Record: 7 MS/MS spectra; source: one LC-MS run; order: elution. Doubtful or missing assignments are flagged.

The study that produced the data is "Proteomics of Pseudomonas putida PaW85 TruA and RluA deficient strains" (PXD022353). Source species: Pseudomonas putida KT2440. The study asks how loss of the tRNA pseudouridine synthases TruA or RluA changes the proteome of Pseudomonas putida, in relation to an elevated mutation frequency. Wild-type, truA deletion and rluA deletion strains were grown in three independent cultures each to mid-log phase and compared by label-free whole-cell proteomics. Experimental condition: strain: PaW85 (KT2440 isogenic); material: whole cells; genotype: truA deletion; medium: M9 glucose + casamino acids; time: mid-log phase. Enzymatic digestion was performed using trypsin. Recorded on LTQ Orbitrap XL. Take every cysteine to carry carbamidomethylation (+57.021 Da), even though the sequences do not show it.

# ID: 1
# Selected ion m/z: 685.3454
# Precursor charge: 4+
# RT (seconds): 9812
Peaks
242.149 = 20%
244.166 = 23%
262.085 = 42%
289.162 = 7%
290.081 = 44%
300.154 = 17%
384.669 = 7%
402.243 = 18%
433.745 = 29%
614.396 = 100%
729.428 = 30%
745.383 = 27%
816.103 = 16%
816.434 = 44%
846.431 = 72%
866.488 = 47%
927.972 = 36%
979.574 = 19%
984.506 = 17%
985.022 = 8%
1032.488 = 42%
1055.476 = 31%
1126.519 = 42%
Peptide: CELDLHLSSDNELMVIHDPTLKR isolated at M+3 (70%); else CELDLHLSADNELM(+15.99)VIHDPTLKR isolated at M+3 (15%)
More than one peptide fits the precursor and some of the fragments.
Annotation (best match): 262.085 [a2], 290.081 [b2], 384.669 [b6 2+], 433.745 [y7 2+], 614.396 [y5], 729.428 [y6], 816.103 [y21 3+], 816.434 [y21 3+ isotope], 866.488 [y7], 927.972 [y16 2+], 979.574 [y8], 984.506 [y17 2+], 1055.476 [b9]

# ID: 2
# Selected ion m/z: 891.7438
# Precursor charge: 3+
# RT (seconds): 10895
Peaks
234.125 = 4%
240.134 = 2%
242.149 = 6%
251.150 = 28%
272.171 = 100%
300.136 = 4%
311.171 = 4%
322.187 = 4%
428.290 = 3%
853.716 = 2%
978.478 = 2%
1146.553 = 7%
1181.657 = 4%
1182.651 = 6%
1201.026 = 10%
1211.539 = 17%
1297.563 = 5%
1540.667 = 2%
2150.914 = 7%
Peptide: LHAEDCTQAEREAFADWLAADPR isolated at M+1 (60%)
Annotation: 251.150 [b2], 272.171 [y2], 322.187 [b3], 853.716 [y22 3+], 1201.026 [b21 2+], 1211.539 [y21 2+]

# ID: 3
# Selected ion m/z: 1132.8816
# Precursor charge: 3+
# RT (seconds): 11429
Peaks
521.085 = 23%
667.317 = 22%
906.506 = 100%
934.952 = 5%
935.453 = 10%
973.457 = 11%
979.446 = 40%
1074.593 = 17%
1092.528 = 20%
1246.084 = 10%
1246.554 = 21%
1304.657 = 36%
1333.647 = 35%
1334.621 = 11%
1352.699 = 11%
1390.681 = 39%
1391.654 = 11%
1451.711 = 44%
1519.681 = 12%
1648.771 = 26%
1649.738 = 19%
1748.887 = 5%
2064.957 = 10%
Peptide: SRFTLSTLPAN(+0.98)DFPTVEEGPGSLTCNLEQSK (85%)
Formula: C146H230N38O53S; Calculated monoisotopic mass: 3395.6191 Da; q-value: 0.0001; Organism: Pseudomonas putida; Order not fixed by the main ion series: S1-L8, P9-A10, N11-D12, P14-V16, P20-S22, T24-K31
Annotation: 667.317 [y12 2+], 906.506 [b8], 973.457 [y18 2+], 979.446 [y8], 1074.593 [b10], 1092.528 [y9], 1246.084 [y23 2+], 1304.657 [b12], 1333.647 [y12], 1390.681 [y13], 1451.711 [b13], 1519.681 [y14], 1648.771 [y15], 1748.887 [b16]

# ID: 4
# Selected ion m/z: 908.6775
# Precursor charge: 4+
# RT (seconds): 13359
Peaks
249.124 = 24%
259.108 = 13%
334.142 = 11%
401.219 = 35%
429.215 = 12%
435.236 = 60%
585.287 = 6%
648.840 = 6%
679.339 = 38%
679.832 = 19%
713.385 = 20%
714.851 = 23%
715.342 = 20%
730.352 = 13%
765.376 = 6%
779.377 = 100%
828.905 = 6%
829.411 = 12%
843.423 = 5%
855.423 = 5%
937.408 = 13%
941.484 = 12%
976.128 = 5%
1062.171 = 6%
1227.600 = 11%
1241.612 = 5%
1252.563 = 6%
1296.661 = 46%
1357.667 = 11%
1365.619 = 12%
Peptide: EFGIEQGLM(+15.99)TTIHAYTNDQVLTDVYHSDPYR isolated at M+2 (55%)
Annotation: 249.124 [a2], 259.108 [b2-H2O], 334.142 [b3], 429.215 [b4-H2O], 435.236 [y3], 937.408 [y7], 976.128 [y25 3+], 1252.563 [y10], 1365.619 [y11]

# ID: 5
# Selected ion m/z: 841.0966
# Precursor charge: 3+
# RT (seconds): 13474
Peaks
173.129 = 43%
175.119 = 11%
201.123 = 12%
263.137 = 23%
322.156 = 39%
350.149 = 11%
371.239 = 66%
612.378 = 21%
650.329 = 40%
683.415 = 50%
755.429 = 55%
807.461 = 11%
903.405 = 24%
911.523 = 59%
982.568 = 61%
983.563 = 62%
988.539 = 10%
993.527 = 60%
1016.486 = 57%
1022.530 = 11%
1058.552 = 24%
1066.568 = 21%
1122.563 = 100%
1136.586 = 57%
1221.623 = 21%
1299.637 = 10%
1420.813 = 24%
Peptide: VPHNLNLSFNYVEGESLLM(+15.99)SLK isolated at M+1 (90%)
Formula: C113H178N28O35S; Calculated monoisotopic mass: 2519.2730 Da; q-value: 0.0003; Organism: Pseudomonas putida; Order not fixed by the main ion series: V1-F9, G14-E15, S16-K22
Annotation: 650.329 [b11 2+], 807.461 [y7], 993.527 [y9], 1022.530 [b9], 1122.563 [y10], 1136.586 [b10], 1221.623 [y11], 1299.637 [b11]

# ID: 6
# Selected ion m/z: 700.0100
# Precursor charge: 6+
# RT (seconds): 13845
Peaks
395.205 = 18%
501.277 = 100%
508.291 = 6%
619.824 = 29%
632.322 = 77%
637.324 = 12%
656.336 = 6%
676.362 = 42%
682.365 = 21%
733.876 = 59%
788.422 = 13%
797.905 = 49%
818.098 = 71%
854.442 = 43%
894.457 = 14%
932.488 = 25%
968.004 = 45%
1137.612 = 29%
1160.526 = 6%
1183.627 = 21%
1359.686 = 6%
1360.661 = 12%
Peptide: LTQDSPGASRDTDYGYAYGLQAGVIQDITDKASVELGYR isolated at M+1 (85%)
Formula: C182H281N49O65; Calculated monoisotopic mass: 4193.0189 Da; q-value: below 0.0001; Organism: Pseudomonas putida; Order not fixed by the main ion series: L1-Q21, G23-V24, D30-K31, A32-V34, G37-R39
Annotation: 395.205 [y3], 508.291 [y4], 619.824 [y11 2+], 637.324 [y5], 676.362 [y12 2+], 733.876 [y13 2+], 797.905 [y14 2+], 854.442 [y15 2+], 894.457 [y8], 932.488 [y17 2+], 968.004 [y18 2+], 1137.612 [y10]

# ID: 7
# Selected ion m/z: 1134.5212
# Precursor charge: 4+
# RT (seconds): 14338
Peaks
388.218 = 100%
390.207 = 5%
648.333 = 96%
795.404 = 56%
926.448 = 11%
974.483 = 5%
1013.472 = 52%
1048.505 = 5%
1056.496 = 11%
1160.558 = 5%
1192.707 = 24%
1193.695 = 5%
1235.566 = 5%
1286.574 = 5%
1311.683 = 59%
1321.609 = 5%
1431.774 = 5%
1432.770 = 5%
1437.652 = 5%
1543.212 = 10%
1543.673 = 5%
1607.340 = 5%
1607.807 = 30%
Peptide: DIEAAAQKFWDEQQSFAVTEQPGKDTYYCLSMFPYPSGK isolated at M+2 (45%); else DIEAAAQKFWDEQQSFAVTEQ(+0.98)PGKDTYYCLSMFPYPSGK isolated at M+1 (5%)
Either deamidation, or the instrument picked a heavier isotope.
Annotation (best match): 388.218 [y4], 648.333 [y6], 795.404 [y7], 926.448 [y8], 974.483 [b9], 1013.472 [y9], 1160.558 [b10], 1286.574 [y11], 1321.609 [y33 3+]